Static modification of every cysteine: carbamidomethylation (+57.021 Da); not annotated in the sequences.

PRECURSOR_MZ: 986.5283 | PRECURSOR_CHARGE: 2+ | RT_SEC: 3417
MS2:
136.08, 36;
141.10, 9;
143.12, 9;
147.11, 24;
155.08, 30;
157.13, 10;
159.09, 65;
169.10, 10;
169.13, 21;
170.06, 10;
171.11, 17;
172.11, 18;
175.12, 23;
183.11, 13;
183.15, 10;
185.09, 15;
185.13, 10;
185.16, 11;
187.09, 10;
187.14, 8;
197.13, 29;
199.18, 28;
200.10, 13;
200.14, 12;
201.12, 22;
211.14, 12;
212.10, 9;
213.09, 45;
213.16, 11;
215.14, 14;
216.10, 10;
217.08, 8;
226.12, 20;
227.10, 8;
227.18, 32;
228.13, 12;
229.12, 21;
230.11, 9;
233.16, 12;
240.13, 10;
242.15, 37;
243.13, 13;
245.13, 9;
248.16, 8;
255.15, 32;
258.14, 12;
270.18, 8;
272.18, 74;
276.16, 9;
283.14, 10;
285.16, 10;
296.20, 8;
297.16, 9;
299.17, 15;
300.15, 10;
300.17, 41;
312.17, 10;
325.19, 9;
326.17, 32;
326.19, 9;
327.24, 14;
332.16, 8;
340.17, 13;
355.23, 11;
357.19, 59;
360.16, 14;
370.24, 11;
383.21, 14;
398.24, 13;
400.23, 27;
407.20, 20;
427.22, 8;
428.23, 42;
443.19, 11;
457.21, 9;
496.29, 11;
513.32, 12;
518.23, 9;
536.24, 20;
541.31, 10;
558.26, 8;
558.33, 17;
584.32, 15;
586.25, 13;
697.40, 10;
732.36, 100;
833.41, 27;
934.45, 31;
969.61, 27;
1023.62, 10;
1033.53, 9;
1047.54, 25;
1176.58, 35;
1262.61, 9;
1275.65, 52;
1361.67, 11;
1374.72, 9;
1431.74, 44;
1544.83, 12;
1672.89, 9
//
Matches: {"WLGAIGVVELTTPVEMEK": "99%"}
PTMs: none | Elemental formula: C90H146N20O27S | Matched intensity: 49% | Bond coverage: 15 of 17 | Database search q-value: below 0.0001 | Protein: Adenosylmethionine-8-amino-7-oxononanoate aminotransferase (bioA, B6ESC8) | Organism: Aliivibrio salmonicida
Peak assignments:
147.11: y1
159.09: imm W
242.15: internal LGA
258.14: y2-H2O
270.18: internal IGV
272.18: a2
276.16: y2
299.17: internal GAIG
300.15: internal TTP
300.17: b2
326.17: internal PVE
355.23: internal LGAI
357.19: b3
400.23: a4
407.20: y3
427.22: internal TPVE
428.23: b4
457.21: internal PVEM
513.32: a5
518.23: y4-H2O
536.24: y4
541.31: b5
586.25: internal PVEME
697.40: b7
732.36: y6
833.41: y7
934.45: y8
1047.54: y9
1176.58: y10
1275.65: y11
1374.72: y12
1431.74: y13
1544.83: y14
1672.89: y16

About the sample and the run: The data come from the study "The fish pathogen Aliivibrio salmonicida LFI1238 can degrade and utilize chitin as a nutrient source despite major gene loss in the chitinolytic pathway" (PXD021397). The sample was taken from Aliivibrio salmonicida LFI1238. Sample details: strain: LFI1238; medium: minimal medium with 1% beta-chitin as sole carbon source; time: mid-exponential phase. The peptides result from digestion with trypsin. Instrument = Q Exactive; fragmentation = HCD.